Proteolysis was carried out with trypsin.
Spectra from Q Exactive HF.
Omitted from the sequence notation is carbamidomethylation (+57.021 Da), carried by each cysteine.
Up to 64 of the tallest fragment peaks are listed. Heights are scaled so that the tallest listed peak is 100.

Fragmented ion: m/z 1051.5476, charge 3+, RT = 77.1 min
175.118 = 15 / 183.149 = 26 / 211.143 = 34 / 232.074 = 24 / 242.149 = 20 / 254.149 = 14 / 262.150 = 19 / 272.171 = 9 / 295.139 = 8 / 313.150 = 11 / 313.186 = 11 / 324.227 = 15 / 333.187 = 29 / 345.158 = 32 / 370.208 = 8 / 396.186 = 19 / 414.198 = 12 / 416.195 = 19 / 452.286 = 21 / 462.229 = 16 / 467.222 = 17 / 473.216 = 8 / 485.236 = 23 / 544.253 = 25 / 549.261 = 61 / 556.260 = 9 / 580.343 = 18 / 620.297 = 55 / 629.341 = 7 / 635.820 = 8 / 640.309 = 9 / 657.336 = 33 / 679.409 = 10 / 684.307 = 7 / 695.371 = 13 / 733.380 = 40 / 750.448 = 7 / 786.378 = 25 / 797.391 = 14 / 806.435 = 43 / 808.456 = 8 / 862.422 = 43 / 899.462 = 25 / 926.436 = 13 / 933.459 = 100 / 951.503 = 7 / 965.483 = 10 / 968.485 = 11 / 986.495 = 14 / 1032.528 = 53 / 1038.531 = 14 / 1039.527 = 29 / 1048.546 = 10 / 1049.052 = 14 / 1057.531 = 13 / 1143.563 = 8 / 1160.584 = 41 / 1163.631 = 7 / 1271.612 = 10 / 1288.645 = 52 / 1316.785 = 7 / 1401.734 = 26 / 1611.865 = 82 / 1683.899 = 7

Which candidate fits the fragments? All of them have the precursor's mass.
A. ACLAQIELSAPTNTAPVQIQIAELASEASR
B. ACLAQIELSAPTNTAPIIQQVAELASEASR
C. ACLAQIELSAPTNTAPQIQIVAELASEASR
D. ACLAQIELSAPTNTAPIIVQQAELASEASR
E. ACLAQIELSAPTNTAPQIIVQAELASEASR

Answer B: ACLAQIELSAPTNTAPIIQQVAELASEASR. Compare the matched b and y ions: 21 for A, 25 for B, 22 for C, 23 for D and 22 for E.

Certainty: near certain, 99%
Assigned peaks: 175.118 y(1), 183.149 PI-CO internal, 211.143 PI internal, 232.074 b(2), 242.149 QI internal, 262.150 y(2), 295.139 PTN-H2O internal, 313.150 PTN internal, 313.186 LAQ internal, 324.227 PII internal, 333.187 y(3), 345.158 b(3), 370.208 IQQ internal, 414.198 PTNT internal, 416.195 b(4), 452.286 PIIQ internal, 462.229 y(4), 473.216 CLAQ internal, 485.236 PTNTA internal, 544.253 b(5), 549.261 y(5), 580.343 PIIQQ internal, 620.297 y(6), 629.341 a(6), 635.820 y(12)-H2O++, 640.309 b(6)-NH3, 657.336 b(6), 679.409 PIIQQV internal, 733.380 y(7), 786.378 b(7), 806.435 y(15)++, 862.422 y(8), 899.462 b(8), 933.459 y(9), 968.485 b(9)-H2O, 986.495 b(9), 1032.528 y(10), 1039.527 b(10)-H2O, 1048.546 y(20)++, 1049.052 y(20)++ M+1, 1057.531 b(10), 1143.563 y(11)-NH3, 1160.584 y(11), 1271.612 y(12)-NH3, 1288.645 y(12), 1401.734 y(13), 1611.865 y(15)